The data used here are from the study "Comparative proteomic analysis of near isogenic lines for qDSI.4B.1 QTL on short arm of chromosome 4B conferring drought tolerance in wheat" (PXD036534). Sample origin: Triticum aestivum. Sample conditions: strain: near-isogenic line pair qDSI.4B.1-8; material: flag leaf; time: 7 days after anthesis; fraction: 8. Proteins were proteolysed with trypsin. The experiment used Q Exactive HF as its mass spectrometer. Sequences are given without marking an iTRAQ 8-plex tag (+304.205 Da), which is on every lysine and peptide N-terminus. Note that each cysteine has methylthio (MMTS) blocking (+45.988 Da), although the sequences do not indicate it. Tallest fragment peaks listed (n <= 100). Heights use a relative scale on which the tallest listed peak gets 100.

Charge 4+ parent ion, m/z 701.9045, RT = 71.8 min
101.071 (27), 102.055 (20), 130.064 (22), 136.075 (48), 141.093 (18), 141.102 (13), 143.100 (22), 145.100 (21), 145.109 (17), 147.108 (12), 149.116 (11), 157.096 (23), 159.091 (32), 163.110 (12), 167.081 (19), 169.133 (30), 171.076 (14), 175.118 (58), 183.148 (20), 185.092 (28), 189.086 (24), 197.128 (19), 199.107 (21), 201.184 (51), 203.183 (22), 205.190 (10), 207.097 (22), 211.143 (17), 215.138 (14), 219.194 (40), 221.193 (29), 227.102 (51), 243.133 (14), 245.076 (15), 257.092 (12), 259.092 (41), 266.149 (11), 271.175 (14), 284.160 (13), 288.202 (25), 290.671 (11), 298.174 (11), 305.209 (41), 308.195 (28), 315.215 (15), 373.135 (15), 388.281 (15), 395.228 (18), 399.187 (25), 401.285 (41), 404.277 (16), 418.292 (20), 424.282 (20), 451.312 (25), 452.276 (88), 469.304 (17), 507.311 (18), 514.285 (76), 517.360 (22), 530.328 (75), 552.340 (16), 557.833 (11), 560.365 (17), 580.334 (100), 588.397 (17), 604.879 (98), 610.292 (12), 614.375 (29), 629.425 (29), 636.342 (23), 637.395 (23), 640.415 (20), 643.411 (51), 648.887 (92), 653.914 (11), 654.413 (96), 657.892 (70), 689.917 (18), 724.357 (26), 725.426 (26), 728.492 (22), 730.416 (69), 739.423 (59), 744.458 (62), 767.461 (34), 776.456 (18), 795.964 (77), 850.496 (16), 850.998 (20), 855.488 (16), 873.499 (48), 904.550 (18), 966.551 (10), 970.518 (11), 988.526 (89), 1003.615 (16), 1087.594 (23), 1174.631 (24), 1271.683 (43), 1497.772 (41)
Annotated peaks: y1 (175.118) | y2 (288.202) | y3 (401.285) | y4 (530.328) | y5 (643.411) | y6 (744.458) | y7 (873.499) | y8 (988.526) | y9 (1087.594) | y10 (1174.631) | y11 (1271.683) | y11^2 (636.342) | y13 (1497.772) | b1 (452.276) | b2 (580.334) | b4 (776.456) | b5^2 (604.879) | b6^2 (654.413) | b8^2 (767.461) | b12^2 (966.551) | y2-17 (271.175) | y7-18 (855.488) | y8-18 (970.518) | b10-18^2 (850.496) | b10-17^2 (850.998) | a1 (424.282) | a2 (552.340) | int. PSV-18 (266.149) | int. PSV (284.160) | int. PSVD (399.187) | int. PVK (629.425) | int. PVKV (728.492) | imm Q (101.071) | imm E (102.055) | tag ion (305.209)
Likeliest peptide: FQPVKVPEPSVDETIEILR (99%)
Monoisotopic mass: 2803.5945 Da
Share of listed intensity explained: 44%
Cleavages seen: 16 of 18
Measured neutral mass: 2803.589 Da
Residues the ladder does not order: P3-V4, P7-E8